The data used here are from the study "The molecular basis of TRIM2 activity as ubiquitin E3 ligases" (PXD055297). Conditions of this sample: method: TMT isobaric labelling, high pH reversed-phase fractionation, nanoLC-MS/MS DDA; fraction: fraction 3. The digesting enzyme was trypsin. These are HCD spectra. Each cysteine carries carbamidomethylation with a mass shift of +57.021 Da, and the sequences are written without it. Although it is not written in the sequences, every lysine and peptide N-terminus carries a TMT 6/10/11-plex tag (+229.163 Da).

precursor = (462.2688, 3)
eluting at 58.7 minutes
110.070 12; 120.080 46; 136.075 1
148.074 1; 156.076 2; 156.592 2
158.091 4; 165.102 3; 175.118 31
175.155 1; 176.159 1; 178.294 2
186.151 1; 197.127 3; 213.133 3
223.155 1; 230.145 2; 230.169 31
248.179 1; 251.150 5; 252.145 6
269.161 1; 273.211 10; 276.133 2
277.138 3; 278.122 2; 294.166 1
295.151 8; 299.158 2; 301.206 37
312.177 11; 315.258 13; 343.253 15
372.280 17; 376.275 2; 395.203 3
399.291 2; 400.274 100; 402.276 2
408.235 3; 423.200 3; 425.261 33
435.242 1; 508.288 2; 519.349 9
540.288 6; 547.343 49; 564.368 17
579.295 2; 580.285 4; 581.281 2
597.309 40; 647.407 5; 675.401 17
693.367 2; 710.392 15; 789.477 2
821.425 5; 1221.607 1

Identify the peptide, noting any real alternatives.
AVFQLGDLHR, probability 99%

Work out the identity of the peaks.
{"110.07": "imm H", "120.08": "imm F", "156.59": "y2++", "158.09": "y1-NH3", "175.12": "y1", "213.13": "y3++", "223.16": "int. LH-CO", "230.17": "intact tag", "251.15": "int. LH", "273.21": "a1", "276.13": "int. FQ", "294.17": "y2-H2O", "295.15": "y2-NH3", "299.16": "y5++", "301.21": "b1", "312.18": "y2", "372.28": "a2", "400.27": "b2", "408.24": "y3-NH3", "423.20": "int. GDLH", "425.26": "y3", "519.35": "a3", "540.29": "y4", "547.34": "b3", "579.30": "y5-H2O", "580.29": "y5-NH3", "597.31": "y5", "647.41": "a4", "675.40": "b4", "693.37": "y6-NH3", "710.39": "y6", "821.43": "y7-NH3"}

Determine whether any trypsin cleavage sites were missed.
No missed cleavages.

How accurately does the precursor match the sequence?
The calculated m/z equals 462.2681; accordingly, the error equals +1.4 ppm.

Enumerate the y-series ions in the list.
y1, y2, y3, y4, y5 and y6.

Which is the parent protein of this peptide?
Prolyl 4-hydroxylase subunit alpha-2 (P4HA2, O15460, Homo sapiens), residues 216 to 225; the same sequence is also encoded elsewhere (other genes: 1).